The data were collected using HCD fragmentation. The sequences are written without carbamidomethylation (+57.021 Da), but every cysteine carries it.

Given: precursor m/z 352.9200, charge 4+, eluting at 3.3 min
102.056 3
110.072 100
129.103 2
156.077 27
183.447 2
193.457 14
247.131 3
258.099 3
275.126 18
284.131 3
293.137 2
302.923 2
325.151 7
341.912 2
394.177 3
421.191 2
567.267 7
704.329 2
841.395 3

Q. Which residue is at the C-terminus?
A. Histidine [H].

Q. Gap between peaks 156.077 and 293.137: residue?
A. Observed difference: 137.060. Matching residue: histidine (H). Residue mass: 137.059.

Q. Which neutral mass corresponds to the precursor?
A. Neutral mass: 1407.651 Da; formula: (m/z − 1.00728) × 4.

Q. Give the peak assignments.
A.
110.072,immonium H
156.077,y1
247.131,a2
275.126,b2
284.131,y4 2+
293.137,y2
421.191,y6 2+

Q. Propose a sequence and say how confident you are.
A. HHRHHHHHHH - 0.90

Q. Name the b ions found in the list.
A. b2.

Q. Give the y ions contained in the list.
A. y1, y2, y4 and y6.